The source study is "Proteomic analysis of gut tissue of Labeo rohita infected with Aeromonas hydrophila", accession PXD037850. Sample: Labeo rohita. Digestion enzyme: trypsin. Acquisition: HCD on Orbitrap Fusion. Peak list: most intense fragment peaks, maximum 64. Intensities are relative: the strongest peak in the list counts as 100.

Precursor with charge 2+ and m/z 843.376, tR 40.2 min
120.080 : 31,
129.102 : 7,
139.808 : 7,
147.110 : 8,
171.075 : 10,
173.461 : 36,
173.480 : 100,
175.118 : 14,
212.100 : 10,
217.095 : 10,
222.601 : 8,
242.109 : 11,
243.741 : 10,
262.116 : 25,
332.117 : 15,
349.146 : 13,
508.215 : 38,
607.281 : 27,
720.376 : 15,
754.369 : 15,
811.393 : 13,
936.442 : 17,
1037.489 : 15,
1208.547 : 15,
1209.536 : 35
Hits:
1) FNSQGDTN[+0.9840]TIVC[+57.0215]NSK (confidence 95%)
Explained intensity: 49%
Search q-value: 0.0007
Peak identities:
y4+: 508.215
y11+: 1209.536
immonium F: 120.080
y5+: 607.281
b2+: 262.116
y8+: 936.442
y9+: 1037.489
b3-NH3+: 332.117
y6+: 720.376
b3+: 349.146
y1+: 147.110
y1-H2O+: 129.102